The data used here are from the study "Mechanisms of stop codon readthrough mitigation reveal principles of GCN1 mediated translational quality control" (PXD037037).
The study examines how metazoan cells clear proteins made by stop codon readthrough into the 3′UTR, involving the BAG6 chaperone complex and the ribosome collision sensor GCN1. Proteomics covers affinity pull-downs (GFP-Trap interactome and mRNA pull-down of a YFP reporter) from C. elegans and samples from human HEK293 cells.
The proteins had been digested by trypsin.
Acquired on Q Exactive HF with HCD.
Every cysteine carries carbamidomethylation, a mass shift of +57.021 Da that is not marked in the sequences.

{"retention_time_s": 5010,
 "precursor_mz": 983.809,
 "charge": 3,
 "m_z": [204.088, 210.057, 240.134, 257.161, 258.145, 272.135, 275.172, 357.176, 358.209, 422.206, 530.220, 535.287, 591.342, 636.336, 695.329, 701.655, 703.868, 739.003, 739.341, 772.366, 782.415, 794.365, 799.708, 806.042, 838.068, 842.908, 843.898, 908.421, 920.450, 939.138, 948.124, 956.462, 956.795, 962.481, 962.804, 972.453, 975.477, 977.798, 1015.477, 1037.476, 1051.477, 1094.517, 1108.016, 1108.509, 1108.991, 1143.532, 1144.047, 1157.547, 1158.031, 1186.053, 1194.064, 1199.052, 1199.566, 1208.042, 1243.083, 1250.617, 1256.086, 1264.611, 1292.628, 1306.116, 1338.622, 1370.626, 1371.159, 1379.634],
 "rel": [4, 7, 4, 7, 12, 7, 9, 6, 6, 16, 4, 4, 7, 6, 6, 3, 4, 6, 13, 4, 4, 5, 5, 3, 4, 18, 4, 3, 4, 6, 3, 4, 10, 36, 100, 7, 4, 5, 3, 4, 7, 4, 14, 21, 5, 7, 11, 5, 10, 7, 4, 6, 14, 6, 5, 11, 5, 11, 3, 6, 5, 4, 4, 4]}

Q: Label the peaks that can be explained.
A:
275.172	y2 +QK
422.206	y3 +M(+15.99)
535.287	y4 +L
636.336	y5 +T
772.366	y13++
272.135	b2 +RD
530.220	b4 +EE
908.421	b7 +LQH
1250.617	b10 +QLT
703.868	b11++ +R
842.908	b13++ +YD
1015.477	b16++ +EES
1108.016	b18++ +AN
1157.547	b19++ +V
1208.042	b20++ +T
1264.611	b21++ +L
257.161	y2-H2O
258.145	y2-NH3
358.209	y3-CH4SO
1199.052	b20-H2O++
1199.566	b20-NH3++
1256.086	b21-NH3++
977.798	parent-H2O+++
1108.509	b18++ iso1

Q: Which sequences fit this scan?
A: {"RDEELQHQLTRYDEESANVTLM(+15.99)QK": "very strong"}

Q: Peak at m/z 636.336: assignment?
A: m/z 636.336 is due to y5, that is, the last 5 residues (TLMQK), charge 1+.

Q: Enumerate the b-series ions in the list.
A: b2, b4, b7, b10, b11, b13, b16, b18, b19, b20 and b21.

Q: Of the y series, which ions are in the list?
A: y2, y3, y4, y5 and y13.